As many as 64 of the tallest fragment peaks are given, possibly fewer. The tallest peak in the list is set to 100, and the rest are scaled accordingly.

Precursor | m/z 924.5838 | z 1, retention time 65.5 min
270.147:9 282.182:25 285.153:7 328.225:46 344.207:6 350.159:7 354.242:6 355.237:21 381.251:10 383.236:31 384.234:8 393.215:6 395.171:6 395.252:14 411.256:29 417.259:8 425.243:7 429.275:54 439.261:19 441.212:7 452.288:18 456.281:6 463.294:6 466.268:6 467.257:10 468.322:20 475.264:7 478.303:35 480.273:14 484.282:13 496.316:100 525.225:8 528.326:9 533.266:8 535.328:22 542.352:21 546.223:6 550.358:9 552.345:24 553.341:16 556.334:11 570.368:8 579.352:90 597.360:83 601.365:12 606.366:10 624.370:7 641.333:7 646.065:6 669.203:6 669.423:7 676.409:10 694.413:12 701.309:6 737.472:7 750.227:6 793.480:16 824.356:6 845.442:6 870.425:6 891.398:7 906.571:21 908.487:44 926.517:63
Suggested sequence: TPALLTPVL (prob. 99%)
Chemical formula: C44H77N9O12; Error: +8.0 ppm; Matched intensity: 55%; Bonds covered: 6 of 8; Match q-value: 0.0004; Precursor neutral mass: 923.577 Da; Order not fixed by the main ion series: T1-A3
Fragment ions:
* 328.225 = y3
* 429.275 = y4
* 542.352 = y5
* 270.147 = b3
* 383.236 = b4
* 496.316 = b5
* 597.360 = b6
* 694.413 = b7
* 793.480 = b8
* 411.256 = y4-H2O
* 478.303 = b5-H2O
* 579.352 = b6-H2O
* 676.409 = b7-H2O
* 355.237 = a4
* 468.322 = a5
* 906.571 = parent-H2O
* 282.182 = PAL internal
* 384.234 = b4 iso1

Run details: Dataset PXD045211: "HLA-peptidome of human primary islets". Biological source: Homo sapiens. The study asks how interferon-alpha changes the HLA class I peptide repertoire presented by pancreatic beta cells, relevant to type 1 diabetes. This dataset holds the validation arm: HLA-I-bound peptides eluted from untreated primary human islet preparations from two non-diabetic donors, each injected twice. The sample: material: pancreatic islets; clinical group: non-diabetic donor; treatment: none (untreated); extract: HLA class I-bound peptides (W6/32 immunoprecipitation). Sample preparation did not include digestion with a protease. MS/MS acquired on timsTOF SCP.